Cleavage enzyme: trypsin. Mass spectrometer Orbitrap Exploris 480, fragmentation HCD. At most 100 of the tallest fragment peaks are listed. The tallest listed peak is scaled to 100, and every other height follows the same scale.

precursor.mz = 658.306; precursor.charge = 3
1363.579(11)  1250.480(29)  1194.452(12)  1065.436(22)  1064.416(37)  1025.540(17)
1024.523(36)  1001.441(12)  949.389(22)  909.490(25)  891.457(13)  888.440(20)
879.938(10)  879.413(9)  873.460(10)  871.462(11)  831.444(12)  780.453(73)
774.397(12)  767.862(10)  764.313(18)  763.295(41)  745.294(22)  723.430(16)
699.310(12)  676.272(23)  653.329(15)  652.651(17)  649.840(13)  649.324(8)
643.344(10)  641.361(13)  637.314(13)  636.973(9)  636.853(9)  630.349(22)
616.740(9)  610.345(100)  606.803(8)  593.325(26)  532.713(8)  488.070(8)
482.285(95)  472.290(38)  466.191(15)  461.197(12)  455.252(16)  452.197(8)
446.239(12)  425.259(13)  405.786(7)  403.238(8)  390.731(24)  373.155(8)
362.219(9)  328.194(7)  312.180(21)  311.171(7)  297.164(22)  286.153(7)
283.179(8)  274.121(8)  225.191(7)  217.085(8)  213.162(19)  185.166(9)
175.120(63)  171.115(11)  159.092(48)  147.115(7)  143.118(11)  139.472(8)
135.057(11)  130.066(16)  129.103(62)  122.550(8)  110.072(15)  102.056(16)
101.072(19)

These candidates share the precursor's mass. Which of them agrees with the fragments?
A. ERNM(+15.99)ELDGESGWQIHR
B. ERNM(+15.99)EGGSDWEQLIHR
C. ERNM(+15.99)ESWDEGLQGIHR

Candidate C. Matched ions (b and y): 7 for A, 7 for B and 21 for C.

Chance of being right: 99%
Peak annotations:
175.120 y1
312.180 y2
425.259 y3
482.285 y4
610.345 y5
723.430 y6
362.219 y6²⁺
780.453 y7
390.731 y7²⁺
909.490 y8
455.252 y8²⁺
1024.523 y9
649.324 y11²⁺
286.153 b2
274.121 b4²⁺
676.272 b5
949.389 b7
1064.416 b8
532.713 b8²⁺
1250.480 b10
1363.579 b11
593.325 y5-NH3
297.164 y5-NH3²⁺
699.310 b6-CH4SO
745.294 b6-H2O
373.155 b6-H2O²⁺
466.191 b7-H2O²⁺
616.740 b10-H2O²⁺
102.056 a1
636.973 prec-CH4SO³⁺
143.118 GL-CO internal
171.115 GL internal
217.085 ES internal
101.072 imm Q
110.072 imm H
159.092 imm W